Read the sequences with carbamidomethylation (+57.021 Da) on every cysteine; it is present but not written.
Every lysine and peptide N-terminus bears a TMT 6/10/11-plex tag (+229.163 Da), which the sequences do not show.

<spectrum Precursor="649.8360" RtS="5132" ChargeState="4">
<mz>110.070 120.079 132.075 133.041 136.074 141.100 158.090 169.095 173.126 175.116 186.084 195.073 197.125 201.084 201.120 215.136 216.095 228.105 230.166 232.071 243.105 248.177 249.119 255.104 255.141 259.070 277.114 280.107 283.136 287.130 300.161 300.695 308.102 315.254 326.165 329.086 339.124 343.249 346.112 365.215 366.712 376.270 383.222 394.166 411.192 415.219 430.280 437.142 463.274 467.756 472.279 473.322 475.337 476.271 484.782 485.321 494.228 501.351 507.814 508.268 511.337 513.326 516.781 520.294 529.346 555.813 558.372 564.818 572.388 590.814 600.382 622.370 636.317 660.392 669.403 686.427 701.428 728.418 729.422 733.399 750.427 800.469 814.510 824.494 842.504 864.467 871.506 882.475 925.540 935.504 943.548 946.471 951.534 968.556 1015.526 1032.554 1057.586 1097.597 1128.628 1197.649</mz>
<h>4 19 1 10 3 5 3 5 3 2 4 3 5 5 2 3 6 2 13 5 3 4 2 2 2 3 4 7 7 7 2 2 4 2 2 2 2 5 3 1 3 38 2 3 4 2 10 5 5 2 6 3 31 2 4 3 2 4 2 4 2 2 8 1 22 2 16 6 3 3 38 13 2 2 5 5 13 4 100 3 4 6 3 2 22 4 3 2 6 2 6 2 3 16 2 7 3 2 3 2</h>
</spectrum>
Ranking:
- LSVAEITNACFEPANQM(ox)VK, 99%
Calculated monoisotopic mass: 2595.3442 Da; Mass error: -11.3 ppm; Matched intensity: 82%; Backbone bonds with an ion: 16 of 18; Neutral mass: 2595.315 Da; Specificity: one end was not made by the enzyme; Residues the ladder does not order: C10-E12
Fragment annotation:
376.27 → y1+
475.34 → y2+
622.37 → y3+
750.43 → y4+
864.47 → y5+
935.50 → y6+
1032.55 → y7+
516.78 → y7++
343.25 → b1+
430.28 → b2+
529.35 → b3+
600.38 → b4+
729.42 → b5+
842.50 → b6+
943.55 → b7+
1057.59 → b8+
1128.63 → b9+
558.37 → y3-CH4SO+
686.43 → y4-CH4SO+
733.40 → y4-NH3+
800.47 → y5-CH4SO+
871.51 → y6-CH4SO+
968.56 → y7-CH4SO+
1015.53 → y7-NH3+
484.78 → y7-CH4SO++
508.27 → y7-NH3++
1097.60 → y8-CH4SO+
511.34 → b3-H2O+
824.49 → b6-H2O+
925.54 → b7-H2O+
315.25 → a1+
501.35 → a3+
572.39 → a4+
701.43 → a5+
814.51 → a6+
141.10 → internal-PA-CO
158.09 → internal-NA-CO
169.10 → internal-PA
186.08 → internal-NA
197.13 → internal-IT-H2O
201.08 → internal-AE
215.14 → internal-IT
216.10 → internal-TN
232.07 → internal-AC
243.11 → internal-NQ
249.12 → internal-FE-CO
277.11 → internal-FE
280.11 → internal-CF-CO
283.14 → internal-PAN
287.13 → internal-TNA
308.10 → internal-CF
346.11 → internal-NAC
411.19 → internal-PANQ
437.14 → internal-CFE
120.08 → immonium F
133.04 → immonium C(cam)
230.17 → cleaved tag

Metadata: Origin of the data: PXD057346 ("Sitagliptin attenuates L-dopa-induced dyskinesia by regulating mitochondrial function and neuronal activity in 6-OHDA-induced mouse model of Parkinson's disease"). Source organism: Mus musculus. Experimental condition: run type: fraction series; material: striatum; mixed conditions: vehicle + L-dopa and sitagliptin + L-dopa; fraction: fraction 07. The proteins underwent trypsin digestion. Recorded with HCD fragmentation (instrument: Orbitrap Exploris 240).